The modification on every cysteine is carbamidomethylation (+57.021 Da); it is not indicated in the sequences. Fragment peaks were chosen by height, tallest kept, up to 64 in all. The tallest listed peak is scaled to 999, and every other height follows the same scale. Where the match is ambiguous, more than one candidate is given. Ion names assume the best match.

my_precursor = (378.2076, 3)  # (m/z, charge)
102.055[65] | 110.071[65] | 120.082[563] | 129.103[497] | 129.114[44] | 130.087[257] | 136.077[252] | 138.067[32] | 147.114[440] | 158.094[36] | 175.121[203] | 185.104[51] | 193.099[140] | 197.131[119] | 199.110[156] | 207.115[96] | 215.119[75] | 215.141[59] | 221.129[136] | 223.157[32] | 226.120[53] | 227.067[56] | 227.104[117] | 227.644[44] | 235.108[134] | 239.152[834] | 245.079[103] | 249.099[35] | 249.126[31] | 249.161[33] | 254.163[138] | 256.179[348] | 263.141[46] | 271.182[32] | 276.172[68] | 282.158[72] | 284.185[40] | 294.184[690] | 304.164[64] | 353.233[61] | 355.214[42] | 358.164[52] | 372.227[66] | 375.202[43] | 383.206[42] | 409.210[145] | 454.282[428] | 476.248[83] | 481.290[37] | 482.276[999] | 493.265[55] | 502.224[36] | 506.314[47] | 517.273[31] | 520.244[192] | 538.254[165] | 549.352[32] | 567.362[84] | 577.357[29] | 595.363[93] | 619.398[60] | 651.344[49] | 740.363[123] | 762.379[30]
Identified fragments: b4 (482.276) | b2-17 (239.152) | y2 (294.184) | immonium F (120.082) | y1-18 (129.103) | y1 (147.114) | a4 (454.282) | b2 (256.179) | y1-17 (130.087) | y4-18 (520.244) | y4 (538.254) | int. PE-28 (199.110) | y3 (409.210) | int. RP (254.163) | int. PE (227.104) | int. ED (245.079) | b5 (595.363) | a5 (567.362) | y2-18 (276.172) | immonium E (102.055) | b3 (353.233) | int. ED-18 (227.067) | int. IED (358.164) | y5 (651.344) | immonium R (129.114) | int. RPE (383.206) | y8^2+ (517.273) | y6-18 (762.379) | b5-18 (577.357)
What it could be:
- VRPEIEDFK: 0.99
Chemical formula: C51H81N13O16; Calculated monoisotopic mass: 1131.5924 Da; Precursor error: +7.5 ppm; Intensity explained: 73%; Specificity: one end was not made by the enzyme; Order not shown by the fragments: none

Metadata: The sample was digested using trypsin. Which instrument and fragmentation? Orbitrap Fusion Lumos and HCD.